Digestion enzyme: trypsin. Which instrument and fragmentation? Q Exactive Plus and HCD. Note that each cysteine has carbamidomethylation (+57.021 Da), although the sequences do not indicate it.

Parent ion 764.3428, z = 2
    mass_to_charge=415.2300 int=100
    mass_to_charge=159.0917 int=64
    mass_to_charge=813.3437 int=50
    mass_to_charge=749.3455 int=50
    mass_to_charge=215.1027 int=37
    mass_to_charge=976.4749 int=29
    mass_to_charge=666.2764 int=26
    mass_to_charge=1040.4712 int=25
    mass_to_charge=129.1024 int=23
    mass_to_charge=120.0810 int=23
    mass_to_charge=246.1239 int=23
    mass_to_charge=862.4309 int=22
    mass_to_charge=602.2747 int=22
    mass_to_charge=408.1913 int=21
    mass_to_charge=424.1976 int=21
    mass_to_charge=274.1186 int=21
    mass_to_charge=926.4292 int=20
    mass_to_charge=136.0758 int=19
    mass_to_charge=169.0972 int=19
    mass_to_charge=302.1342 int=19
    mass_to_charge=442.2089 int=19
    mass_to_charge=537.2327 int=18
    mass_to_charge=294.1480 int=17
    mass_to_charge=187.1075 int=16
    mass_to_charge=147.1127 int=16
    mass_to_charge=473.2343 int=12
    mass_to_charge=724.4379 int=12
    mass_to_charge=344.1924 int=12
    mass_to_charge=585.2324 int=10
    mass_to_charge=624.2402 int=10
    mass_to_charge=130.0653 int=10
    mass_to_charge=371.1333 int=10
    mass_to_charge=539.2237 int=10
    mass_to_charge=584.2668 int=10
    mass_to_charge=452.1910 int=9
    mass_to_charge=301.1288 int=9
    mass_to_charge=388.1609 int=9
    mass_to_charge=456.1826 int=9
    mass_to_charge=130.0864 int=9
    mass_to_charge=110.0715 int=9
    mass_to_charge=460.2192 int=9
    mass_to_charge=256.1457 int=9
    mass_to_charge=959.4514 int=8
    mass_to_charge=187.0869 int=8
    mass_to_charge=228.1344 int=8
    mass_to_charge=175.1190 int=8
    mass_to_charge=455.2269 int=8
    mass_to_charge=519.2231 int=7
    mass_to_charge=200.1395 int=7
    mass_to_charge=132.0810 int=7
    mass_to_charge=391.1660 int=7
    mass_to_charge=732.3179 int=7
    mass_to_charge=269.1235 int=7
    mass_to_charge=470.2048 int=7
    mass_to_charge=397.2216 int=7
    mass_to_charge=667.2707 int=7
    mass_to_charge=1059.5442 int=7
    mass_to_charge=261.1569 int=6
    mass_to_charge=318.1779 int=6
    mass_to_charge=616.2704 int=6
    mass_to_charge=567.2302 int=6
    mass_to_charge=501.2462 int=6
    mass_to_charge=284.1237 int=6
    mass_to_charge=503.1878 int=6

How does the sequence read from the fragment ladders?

The neutral mass calculated from the precursor m/z 764.3428 and charge 2+ is 1526.671 Da.

y ladder from the C-terminus, baseline water + proton = 19.018:
y1 147.1127: +128.0949 = K
y2 294.1480: +147.0353 = M(+15.99)
y3 408.1913: +114.0433 = N
y4 537.2327: +129.0414 = E
y5 666.2764: +129.0437 = E
y6 813.3437: +147.0673 = F
y7 926.4292: +113.0855 = L/I
y8 1040.4712: +114.0420 = N
Gap between the last y ion and the whole peptide (MH+): 487.21 = an unresolved gap

In the b series, reading runs from the N-terminus and begins at a proton (1.007):
b2 215.1027: +214.0954 = maybe D + V; order not shown
b3 302.1342: +87.0315 = S

b 302.1342 plus y 1040.4712 differs from the neutral mass plus two protons by 186.08 = W

These singly charged ions give only part of the sequence: <214.0954>SWNLFEENM(+15.99)K. Each L may be isoleucine.

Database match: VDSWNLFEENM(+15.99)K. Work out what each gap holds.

VD accounts for the 214.0954 gap (calc. 214.095).
Its calculated mass is 1526.671 Da, and the precursor gives 1526.671.

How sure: 99%
Ion assignments: Imm-F (120.0810), y1-H2O (129.1024), y1-NH3 (130.0864), y1 (147.1127), Imm-W (159.0917), a2 (187.1075), b2 (215.1027), b3-H2O (284.1237), y2 (294.1480), b3 (302.1342), y3-CH4SO (344.1924), SWN internal (388.1609), y3-NH3 (391.1660), y3 (408.1913), b4-H2O (470.2048), y4-CH4SO (473.2343), SWNL internal (501.2462), DSWN internal (503.1878), y4-H2O (519.2231), y4 (537.2327), b5-NH3 (585.2324), y5-CH4SO (602.2747), y5 (666.2764), y6-CH4SO (749.3455), y6 (813.3437), y7-CH4SO (862.4309), y7 (926.4292), y8-CH4SO (976.4749), y8 (1040.4712)